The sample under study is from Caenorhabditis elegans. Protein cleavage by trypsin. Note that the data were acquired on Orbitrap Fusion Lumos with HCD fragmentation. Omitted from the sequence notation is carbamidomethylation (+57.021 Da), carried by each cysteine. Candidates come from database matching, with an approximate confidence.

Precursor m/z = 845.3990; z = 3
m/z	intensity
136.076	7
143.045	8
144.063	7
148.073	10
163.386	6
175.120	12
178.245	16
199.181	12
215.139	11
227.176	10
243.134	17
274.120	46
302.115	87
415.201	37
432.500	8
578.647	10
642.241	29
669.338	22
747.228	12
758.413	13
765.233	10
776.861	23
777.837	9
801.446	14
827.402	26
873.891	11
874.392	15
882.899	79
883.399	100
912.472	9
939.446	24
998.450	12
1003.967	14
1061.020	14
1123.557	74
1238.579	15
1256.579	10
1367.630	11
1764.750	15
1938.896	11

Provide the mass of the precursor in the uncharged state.
A neutral mass of 2533.175 Da follows from (m/z − 1.00728) × 3.

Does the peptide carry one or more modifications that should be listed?
Negative.

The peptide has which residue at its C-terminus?
R, arginine.

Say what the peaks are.
  175.120 y1
  669.338 y5
  912.472 y7
  1123.557 y9
  1238.579 y10
  1367.630 y11
  776.861 y13 2+
  882.899 y15 2+
  939.446 y16 2+
  1003.967 y17 2+
  302.115 b2
  415.201 b3
  873.891 y15-H2O 2+
  874.392 y15-NH3 2+
  998.450 b17-NH3 2+
  274.120 a2
  199.181 internal LI-CO
  215.139 internal IE-CO
  227.176 internal LI
  243.134 internal IE
  642.241 internal PDNAED
  883.399 y15 2+ M+1

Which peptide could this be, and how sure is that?
DWLIEIPDNAEDPNKDFFAER
Assignment confidence: near certain
Not ruled out: none close

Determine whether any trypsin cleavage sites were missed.
1 missed: after K15.